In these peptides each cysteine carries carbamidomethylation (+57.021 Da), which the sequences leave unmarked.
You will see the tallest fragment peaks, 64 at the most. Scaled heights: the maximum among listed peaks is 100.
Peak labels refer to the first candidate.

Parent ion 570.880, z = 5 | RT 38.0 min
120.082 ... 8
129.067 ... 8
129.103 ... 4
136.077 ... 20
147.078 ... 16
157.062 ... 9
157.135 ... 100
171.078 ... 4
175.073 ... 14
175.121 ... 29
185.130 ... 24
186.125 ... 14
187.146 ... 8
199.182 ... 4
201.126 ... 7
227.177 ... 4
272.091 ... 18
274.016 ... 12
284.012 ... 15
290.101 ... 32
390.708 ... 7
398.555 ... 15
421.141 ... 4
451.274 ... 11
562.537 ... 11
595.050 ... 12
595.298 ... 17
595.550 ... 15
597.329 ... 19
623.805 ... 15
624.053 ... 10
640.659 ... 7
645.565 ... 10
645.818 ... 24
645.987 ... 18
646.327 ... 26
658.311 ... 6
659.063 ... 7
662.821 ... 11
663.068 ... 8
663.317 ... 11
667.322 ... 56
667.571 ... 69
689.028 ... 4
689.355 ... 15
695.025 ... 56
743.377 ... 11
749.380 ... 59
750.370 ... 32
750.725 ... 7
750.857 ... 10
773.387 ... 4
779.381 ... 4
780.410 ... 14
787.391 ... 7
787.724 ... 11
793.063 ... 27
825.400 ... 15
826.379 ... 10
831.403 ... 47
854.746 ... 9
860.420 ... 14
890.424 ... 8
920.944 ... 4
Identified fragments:
157.135 → a2
749.380 → y18+++
695.025 → y17+++
831.403 → y20+++
290.101 → internal SSD
175.121 → y1
793.063 → y19+++
646.327 → y10-NH3++
185.130 → b2
136.077 → imm Y
597.329 → y9++
272.091 → internal SSD-H2O
147.078 → internal SS-CO
398.555 → y9+++
175.073 → internal SS
860.420 → y21+++
451.274 → y7++
157.062 → internal SS-H2O
120.082 → imm F
201.126 → internal IS
421.141 → internal SSDM
Best hit: AISSDMYFGRQSQADYETRARLER
Certainty: 0.90
Other possibilities: none close
Mods: none
Calculated mass: 2849.3515 Da
Intensity explained: 50%
Cleavages seen: 9 of 23
Neutral mass: 2849.364 Da
Order not fixed by the main ion series: A1-I2, F8-D15, Y16-E17, T18-E23

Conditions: Origin (species): Homo sapiens. Protease used: trypsin. Method used for fragmentation: HCD.